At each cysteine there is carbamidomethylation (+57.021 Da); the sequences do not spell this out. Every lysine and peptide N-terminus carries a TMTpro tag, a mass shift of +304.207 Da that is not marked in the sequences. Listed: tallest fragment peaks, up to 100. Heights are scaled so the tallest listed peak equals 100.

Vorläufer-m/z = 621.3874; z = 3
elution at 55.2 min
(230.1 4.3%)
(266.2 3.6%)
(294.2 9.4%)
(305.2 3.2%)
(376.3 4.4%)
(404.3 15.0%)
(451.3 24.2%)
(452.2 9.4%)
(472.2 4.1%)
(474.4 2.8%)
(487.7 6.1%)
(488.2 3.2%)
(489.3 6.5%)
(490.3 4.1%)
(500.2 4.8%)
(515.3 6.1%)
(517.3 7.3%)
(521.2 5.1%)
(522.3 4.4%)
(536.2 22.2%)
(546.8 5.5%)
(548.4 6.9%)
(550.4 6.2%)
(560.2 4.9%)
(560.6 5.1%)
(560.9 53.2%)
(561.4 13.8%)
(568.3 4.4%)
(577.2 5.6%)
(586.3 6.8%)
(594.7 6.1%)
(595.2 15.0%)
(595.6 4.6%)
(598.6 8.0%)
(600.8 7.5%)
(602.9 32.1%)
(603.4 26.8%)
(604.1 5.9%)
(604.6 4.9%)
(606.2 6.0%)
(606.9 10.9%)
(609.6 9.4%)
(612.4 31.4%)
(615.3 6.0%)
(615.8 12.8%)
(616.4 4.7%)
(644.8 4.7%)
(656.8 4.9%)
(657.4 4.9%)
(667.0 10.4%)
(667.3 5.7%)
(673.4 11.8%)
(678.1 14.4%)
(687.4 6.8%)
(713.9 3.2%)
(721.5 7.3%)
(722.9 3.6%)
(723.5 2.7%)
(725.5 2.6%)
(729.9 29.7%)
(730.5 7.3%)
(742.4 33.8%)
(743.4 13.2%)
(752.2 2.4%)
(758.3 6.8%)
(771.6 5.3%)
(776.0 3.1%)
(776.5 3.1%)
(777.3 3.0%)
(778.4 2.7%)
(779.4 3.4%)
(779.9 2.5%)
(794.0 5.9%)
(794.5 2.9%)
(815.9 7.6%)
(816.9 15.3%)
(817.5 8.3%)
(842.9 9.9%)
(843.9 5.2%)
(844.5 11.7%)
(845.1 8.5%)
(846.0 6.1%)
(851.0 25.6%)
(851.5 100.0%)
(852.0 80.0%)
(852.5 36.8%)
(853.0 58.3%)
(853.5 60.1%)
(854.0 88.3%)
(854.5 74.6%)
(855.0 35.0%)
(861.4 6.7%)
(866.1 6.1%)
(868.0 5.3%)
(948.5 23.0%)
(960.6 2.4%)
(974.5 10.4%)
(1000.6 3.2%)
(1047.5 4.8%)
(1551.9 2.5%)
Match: VLNGKPGVAAATR
Assignment confidence: 0.99
Formula: C70[13C]14H146N20[15N]4O22
Precursor mass error: +0.5 ppm
Matched intensity: 18%
Backbone bonds with an ion: 7 of 12
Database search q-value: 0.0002
Observed mass: 1861.140 Da
Fragment matches:
ion	m/z
a1	376.3
b1	404.3
y5-NH3	472.2
b2	517.3
b5^2	560.9
a3	603.4
b6^2	609.6
parent-H2O^3	615.8
y11^2	673.4
b8^2	687.4
y12^2	729.9
y8	742.4
y8 13C	743.4
b11^2	794.0
b12^2	844.5

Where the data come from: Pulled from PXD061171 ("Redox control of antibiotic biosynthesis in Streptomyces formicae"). Sample: Streptomyces formicae. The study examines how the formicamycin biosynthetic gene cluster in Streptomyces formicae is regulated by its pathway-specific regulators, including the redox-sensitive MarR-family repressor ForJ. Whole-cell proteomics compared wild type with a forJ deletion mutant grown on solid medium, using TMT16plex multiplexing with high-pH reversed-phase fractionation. Digestion of the proteins employed trypsin. The instrument in this experiment was Orbitrap Eclipse; ions were fragmented by CID. Expect fragment mass errors of up to 0.5 m/z.